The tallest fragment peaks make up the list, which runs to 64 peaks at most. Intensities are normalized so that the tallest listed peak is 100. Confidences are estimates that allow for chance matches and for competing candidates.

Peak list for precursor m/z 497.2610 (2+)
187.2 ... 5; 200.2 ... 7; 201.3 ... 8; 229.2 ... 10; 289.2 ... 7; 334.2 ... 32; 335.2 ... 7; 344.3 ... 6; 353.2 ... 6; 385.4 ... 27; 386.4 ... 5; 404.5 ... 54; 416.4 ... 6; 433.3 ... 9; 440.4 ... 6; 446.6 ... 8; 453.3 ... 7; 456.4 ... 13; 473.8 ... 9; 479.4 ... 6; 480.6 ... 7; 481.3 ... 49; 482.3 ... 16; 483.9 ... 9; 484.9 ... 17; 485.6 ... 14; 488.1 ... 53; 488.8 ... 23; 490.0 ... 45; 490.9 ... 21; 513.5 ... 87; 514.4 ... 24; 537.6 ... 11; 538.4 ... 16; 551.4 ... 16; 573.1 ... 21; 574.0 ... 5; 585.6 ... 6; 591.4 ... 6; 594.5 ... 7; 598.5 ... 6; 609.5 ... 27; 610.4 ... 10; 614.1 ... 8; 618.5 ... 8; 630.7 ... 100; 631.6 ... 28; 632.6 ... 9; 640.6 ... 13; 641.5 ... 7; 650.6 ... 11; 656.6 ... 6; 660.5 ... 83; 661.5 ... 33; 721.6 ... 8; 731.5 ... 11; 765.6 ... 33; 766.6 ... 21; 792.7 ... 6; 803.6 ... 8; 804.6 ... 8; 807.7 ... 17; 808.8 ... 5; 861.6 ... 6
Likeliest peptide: DAFFGAPIR (high)
Mods: none; Chemical formula: C47H68N12O12; Matched intensity: 49%; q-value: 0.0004; Precursor neutral mass: 992.507 Da; Order not fixed by the main ion series: D1-A2, P7-R9
Interpreted peaks:
187.2 → b2
334.2 → b3
385.4 → y3
386.4 → y3 iso1
404.5 → y7²⁺
456.4 → y4
481.3 → b4
482.3 → b4 iso1
488.1 → precursor-H2O²⁺
513.5 → y5
514.4 → y5 iso1
538.4 → b5
591.4 → b6-H2O
609.5 → b6
610.4 → b6 iso1
660.5 → y6
661.5 → y6 iso1
807.7 → y7
808.8 → y7 iso1
861.6 → y8-NH3

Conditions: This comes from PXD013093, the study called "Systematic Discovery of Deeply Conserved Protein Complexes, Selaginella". Sample organism: Selaginella moellendorffii. For digestion, trypsin was used. The instrument used was Orbitrap Fusion Lumos. Expect fragment mass errors of up to 0.5 m/z.